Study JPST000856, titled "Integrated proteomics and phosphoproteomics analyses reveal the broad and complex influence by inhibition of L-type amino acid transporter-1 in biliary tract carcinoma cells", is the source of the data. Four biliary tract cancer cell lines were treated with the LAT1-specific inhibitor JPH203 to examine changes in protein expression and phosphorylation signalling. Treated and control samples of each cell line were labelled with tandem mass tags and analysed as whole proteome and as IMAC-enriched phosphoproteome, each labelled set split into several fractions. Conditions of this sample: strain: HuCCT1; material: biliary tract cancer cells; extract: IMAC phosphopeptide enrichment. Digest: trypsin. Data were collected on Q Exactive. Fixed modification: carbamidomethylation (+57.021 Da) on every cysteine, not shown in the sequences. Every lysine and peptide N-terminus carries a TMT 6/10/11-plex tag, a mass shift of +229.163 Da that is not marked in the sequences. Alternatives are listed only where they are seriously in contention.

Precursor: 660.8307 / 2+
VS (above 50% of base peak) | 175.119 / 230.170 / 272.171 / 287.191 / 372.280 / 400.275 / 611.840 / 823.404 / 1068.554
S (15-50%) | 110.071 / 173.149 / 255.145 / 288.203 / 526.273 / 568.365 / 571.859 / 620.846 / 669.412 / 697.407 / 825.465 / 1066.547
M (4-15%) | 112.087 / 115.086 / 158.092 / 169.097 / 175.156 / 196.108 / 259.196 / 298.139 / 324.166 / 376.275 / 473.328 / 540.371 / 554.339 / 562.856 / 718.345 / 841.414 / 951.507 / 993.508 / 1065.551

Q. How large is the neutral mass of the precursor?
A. (m/z − 1.00728) × 2 = 1319.647 Da.

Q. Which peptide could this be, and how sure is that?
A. GLPAEQGS[+79.9663]PR (99%)

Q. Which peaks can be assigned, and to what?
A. [(112.087, "imm R-NH3"), (158.092, "y1-NH3"), (169.097, "internal PA"), (175.119, "y1"), (230.170, "tag ion"), (255.145, "y2-NH3"), (259.196, "a1"), (272.171, "y2"), (287.191, "b1"), (298.139, "internal PAE"), (372.280, "a2"), (400.275, "b2"), (526.273, "y5-H3PO4"), (540.371, "a4"), (568.365, "b4"), (611.840, "prec-H3PO4++"), (669.412, "a5"), (697.407, "b5"), (823.404, "y8-H3PO4"), (825.465, "b6"), (951.507, "b8-H3PO4")]

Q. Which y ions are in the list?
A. y1 and y2.

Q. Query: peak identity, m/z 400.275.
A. m/z 400.275: b2, the first 2 residues (GL), charge 1+.